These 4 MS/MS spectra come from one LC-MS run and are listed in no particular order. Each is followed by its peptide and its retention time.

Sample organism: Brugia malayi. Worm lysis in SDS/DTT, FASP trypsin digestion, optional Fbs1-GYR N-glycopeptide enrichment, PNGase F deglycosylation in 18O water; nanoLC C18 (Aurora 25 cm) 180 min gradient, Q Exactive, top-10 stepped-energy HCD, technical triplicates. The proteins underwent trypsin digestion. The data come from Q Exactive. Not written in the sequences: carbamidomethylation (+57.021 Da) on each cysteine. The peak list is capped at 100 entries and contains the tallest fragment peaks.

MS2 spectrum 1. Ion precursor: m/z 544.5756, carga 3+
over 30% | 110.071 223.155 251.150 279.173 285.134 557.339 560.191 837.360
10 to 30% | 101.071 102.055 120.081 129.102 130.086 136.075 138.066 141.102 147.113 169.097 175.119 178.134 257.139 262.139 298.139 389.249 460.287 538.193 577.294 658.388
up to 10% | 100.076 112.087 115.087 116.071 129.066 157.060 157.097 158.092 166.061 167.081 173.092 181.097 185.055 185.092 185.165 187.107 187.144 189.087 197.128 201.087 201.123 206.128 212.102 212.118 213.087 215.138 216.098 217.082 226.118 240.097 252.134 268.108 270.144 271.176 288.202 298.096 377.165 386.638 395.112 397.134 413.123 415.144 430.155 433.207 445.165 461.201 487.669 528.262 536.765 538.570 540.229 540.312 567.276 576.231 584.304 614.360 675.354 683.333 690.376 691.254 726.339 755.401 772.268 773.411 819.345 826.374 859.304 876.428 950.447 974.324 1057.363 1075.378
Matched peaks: 175.119: y1 +R | 288.202: y2 +I | 389.249: y3 +T | 460.287: y4 +A | 557.339: y5 +P | 279.173: y5++ | 658.388: y6 +T | 773.411: y7 +D | 536.765: y10++ +PN[Deamidated]S | 285.134: b2 +FH | 445.165: b3 +C | 560.191: b4 +D | 772.268: b6 +PN[Deamidated] | 386.638: b6++ | 859.304: b7 +S | 430.155: b7++ | 974.324: b8 +D | 487.669: b8++ | 1075.378: b9 +T | 538.193: b9++ | 158.092: y1-NH3 | 271.176: y2-NH3 | 540.312: y5-NH3 | 755.401: y7-H2O | 1057.363: b9-H2O | 257.139: a2 | 538.570: prec-H2O+++ | 141.102: int(PA-CO) | 169.097: int(PA) | 173.092: int(AT) | 185.092: int(DP-CO) | 187.144: int(TI-CO) | 189.087: int(DT-CO) | 197.128: int(TI-H2O) | 213.087: int(DP) | 215.138: int(TI) | 217.082: int(DT) | 252.134: int(TPA-H2O) | 270.144: int(TPA) | 298.096: int(HC) | 413.123: int(HCD) | 415.144: int(DPN[Deamidated]S) | 110.071: H immonium | 112.087: R-NH3 immonium | 120.081: F immonium
Possible peptides:
  FHCDPN[Deamidated]SDTPATIR - 0.95
Elution time: 127.9 minutes

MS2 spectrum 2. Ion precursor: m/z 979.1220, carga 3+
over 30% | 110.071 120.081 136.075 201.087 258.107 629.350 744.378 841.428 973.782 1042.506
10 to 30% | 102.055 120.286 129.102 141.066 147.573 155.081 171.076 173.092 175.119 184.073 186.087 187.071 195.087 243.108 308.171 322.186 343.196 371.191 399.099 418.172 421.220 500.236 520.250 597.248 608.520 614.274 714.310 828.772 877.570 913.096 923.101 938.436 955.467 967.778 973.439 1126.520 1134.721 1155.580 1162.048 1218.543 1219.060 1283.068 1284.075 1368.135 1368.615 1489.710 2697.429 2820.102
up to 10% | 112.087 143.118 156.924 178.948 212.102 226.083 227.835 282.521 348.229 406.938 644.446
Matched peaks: 175.119: y1 +R | 322.186: y2 +F | 629.350: y5 +GHI | 744.378: y6 +N[Deamidated] | 841.428: y7 +P | 421.220: y7++ | 955.467: y8 +N | 1042.506: y9 +S | 1155.580: y10 +I | 1489.710: y13 +NGY | 1218.543: y22++ | 1283.068: y23++ +E | 1368.135: y25++ +GL | 201.087: b2 +AE | 258.107: b3 +G | 371.191: b4 +L | 500.236: b5 +E | 614.274: b6 +N | 938.436: y8-NH3 | 597.248: b6-NH3 | 173.092: a2 | 343.196: a4 | 973.439: prec-NH3+++ | 186.087: int(NA) | 187.071: int(EG) | 195.087: int(GH) | 212.102: int(NP) | 243.108: int(GAN) | 308.171: int(GHI) | 520.250: int(PN[Deamidated]GHI) | 102.055: E immonium | 110.071: H immonium | 112.087: R-NH3 immonium | 120.081: F immonium | 136.075: Y immonium | 973.782: prec-NH3+++ isotope
Possible peptides:
  AEGLENADEELFGANGYISNPN[Deamidated]GHIFR - 0.98
Elution time: 155.5 minutes

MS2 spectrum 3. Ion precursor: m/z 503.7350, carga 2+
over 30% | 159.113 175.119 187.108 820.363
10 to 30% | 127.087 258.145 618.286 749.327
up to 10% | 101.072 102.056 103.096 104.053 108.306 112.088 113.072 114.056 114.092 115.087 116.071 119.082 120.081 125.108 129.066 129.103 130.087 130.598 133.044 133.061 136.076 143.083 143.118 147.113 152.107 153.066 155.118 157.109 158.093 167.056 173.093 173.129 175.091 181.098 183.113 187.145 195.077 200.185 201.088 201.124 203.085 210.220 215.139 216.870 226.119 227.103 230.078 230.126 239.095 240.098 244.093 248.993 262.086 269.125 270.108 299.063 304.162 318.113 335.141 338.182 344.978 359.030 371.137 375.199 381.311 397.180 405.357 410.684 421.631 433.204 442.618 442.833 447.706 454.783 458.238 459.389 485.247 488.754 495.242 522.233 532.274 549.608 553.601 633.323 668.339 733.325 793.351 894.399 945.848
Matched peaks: 175.119: y1 +R | 304.162: y2 +E | 375.199: y3 +A | 618.286: y5 +DQ | 749.327: y6 +M | 820.363: y7 +A | 410.684: y7++ | 187.108: b2 +SV | 258.145: b3 +A | 157.109: y1-H2O | 158.093: y1-NH3 | 485.247: y4-H2O | 159.113: a2 | 173.093: int(AE-CO) | 175.091: int(AM-CO) | 201.088: int(AE) | 203.085: int(AM) | 244.093: int(DQ) | 318.113: int(AMD) | 101.072: Q immonium | 102.056: E immonium | 104.053: M immonium | 112.088: R-NH3 immonium
Possible peptides:
  SVAMDQAER - 0.99
Elution time: 94.8 minutes

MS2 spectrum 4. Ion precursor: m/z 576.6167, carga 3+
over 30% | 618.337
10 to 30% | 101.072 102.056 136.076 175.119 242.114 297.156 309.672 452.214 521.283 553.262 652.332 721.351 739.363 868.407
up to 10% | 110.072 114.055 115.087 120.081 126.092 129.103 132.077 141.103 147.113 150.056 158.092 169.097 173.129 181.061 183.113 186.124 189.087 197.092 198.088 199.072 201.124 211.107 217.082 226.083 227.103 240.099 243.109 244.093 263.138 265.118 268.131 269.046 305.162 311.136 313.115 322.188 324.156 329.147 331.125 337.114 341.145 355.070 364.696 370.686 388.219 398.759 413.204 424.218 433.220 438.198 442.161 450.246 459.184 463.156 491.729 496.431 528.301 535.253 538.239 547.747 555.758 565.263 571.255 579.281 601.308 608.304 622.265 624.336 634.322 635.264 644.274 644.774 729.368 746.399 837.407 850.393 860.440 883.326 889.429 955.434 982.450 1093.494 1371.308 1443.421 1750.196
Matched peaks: 175.119: y1 +R | 322.188: y2 +F | 450.246: y3 +Q | 521.283: y4 +A | 618.337: y5 +P | 309.672: y5++ | 746.399: y6 +Q | 860.440: y7 +N | 324.156: b3 +PPE | 452.214: b4 +Q | 553.262: b5 +T | 652.332: b6 +V | 739.363: b7 +S | 868.407: b8 +E | 982.450: b9 +N | 158.092: y1-NH3 | 305.162: y2-NH3 | 433.220: y3-NH3 | 601.308: y5-NH3 | 729.368: y6-NH3 | 535.253: b5-H2O | 634.322: b6-H2O | 721.351: b7-H2O | 850.393: b8-H2O | 424.218: a4 | 624.336: a6 | 141.103: int(PA-CO) | 169.097: int(PA) | 173.129: int(TV-CO) | 183.113: int(TV-H2O) | 189.087: int(SE-CO) | 199.072: int(SE-H2O) | 201.124: int(TV) | 217.082: int(SE) | 226.083: int(EN-H2O) | 227.103: int(PE) | 243.109: int(NQ) | 244.093: int(EN) | 297.156: int(QPA) | 313.115: int(SEN-H2O) | 331.125: int(SEN) | 459.184: int(SENQ) | 101.072: Q immonium | 102.056: E immonium | 120.081: F immonium
Possible peptides:
  PPEQTVSENQPAQFR - 0.99
Elution time: 103.9 minutes